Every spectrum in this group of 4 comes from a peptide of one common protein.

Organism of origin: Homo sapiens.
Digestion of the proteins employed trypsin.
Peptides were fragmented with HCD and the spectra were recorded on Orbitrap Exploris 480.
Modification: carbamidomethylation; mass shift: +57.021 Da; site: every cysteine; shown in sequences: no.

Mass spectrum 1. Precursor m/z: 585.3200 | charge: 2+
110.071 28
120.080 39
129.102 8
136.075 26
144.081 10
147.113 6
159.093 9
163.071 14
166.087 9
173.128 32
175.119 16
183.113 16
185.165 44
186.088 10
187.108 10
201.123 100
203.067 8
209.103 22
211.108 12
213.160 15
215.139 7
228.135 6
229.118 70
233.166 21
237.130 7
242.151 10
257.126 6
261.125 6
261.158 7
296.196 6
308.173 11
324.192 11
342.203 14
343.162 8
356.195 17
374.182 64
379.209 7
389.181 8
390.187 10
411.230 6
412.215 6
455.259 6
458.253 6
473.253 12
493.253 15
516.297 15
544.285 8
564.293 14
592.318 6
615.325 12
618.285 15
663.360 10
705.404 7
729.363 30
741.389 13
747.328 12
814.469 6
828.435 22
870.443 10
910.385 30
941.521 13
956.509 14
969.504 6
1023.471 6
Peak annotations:
mz,ion
201.123,a2
229.118,b2
374.182,y3
185.165,VI-CO internal
120.080,immonium F
729.363,y7
110.071,immonium H
828.435,y8
209.103,HA internal
356.195,VNAA internal
213.160,VI internal
342.203,b3
941.521,y9
211.108,b2-H2O
473.253,y4
615.325,y6
324.192,b3-H2O
308.173,AVH internal
242.151,AAV internal
186.088,NA internal
166.087,y1
544.285,y5
379.209,AAVH internal
257.126,NAA internal
458.253,b9-H2O²⁺
Possible sequences:
1. EVIVNAAVHAF [0.99]

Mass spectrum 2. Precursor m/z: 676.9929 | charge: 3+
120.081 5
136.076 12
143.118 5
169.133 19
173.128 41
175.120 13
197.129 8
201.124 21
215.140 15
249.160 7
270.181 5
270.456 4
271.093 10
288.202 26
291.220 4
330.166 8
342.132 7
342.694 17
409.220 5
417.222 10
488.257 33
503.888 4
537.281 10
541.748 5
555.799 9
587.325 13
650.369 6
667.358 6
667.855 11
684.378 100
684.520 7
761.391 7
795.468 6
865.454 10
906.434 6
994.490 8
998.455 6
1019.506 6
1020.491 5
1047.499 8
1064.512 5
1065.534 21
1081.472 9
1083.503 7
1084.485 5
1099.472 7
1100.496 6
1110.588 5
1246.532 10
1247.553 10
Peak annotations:
mz,ion
684.378,y7
173.128,a2
488.257,y5
201.124,b2
169.133,VP-CO internal
342.694,y7²⁺
587.325,y6
175.120,y1
417.222,y4
1246.532,b11
1081.472,b10-H2O
197.129,VP internal
330.166,b3
667.358,y7-NH3
998.455,b9
Possible sequences:
1. SLELSDHSETM(+15.99)VPVAGQGR [0.99]

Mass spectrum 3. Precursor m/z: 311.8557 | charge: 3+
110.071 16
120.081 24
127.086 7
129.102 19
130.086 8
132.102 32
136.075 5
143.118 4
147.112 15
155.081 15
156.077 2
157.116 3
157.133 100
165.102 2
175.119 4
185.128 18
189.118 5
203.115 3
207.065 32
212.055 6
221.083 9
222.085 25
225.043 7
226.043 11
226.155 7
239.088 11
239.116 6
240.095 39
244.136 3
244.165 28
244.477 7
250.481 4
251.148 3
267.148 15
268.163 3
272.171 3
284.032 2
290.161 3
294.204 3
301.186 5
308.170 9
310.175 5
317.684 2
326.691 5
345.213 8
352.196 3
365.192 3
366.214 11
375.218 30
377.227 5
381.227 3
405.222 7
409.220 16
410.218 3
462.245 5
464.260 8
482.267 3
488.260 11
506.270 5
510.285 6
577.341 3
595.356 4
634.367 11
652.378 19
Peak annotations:
mz,ion
157.133,a2
375.218,y7²⁺
244.165,y2
652.378,y6
129.102,y1-H2O
185.128,b2
409.220,GLHT internal
110.071,immonium H
147.112,y1
155.081,PG internal
366.214,y7-H2O²⁺
634.367,y6-H2O
308.170,GLH internal
130.086,y1-NH3
464.260,y4-H2O
345.213,y3
226.155,y2-H2O
405.222,PGLH internal
127.086,PG-CO internal
239.116,HT internal
326.691,y6²⁺
506.270,PGLHT internal
250.481,y7³⁺
595.356,y5
268.163,LPG internal
352.196,LHT internal
251.148,LH internal
482.267,y4
577.341,y5-H2O
317.684,y6-H2O²⁺
Possible sequences:
1. ALPGLHTPK [0.99]

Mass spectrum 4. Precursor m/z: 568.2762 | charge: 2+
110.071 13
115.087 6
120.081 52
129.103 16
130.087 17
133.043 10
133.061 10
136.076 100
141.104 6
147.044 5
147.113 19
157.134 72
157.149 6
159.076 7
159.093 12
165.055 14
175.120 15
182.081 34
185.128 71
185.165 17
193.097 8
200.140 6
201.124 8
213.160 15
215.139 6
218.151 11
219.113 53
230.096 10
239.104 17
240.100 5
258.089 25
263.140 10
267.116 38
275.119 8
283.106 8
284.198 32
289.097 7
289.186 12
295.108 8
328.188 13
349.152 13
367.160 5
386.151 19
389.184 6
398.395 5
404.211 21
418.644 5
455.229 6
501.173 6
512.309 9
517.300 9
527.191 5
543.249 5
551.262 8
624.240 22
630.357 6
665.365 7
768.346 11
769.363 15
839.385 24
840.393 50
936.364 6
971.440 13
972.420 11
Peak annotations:
mz,ion
136.076,immonium Y
157.134,a2
185.128,b2
182.081,y1
284.198,b3
624.240,y5
386.151,PCQ internal
239.104,y2
349.152,y3-H2O
328.188,VLD internal
133.043,immonium C(cam)
512.309,b5
501.173,DPCQ internal
527.191,y4
367.160,y3
Possible sequences:
1. AIVLDPCQGY [0.99]

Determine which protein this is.
Low-density lipoprotein receptor-related protein 2 (LRP2, P98164).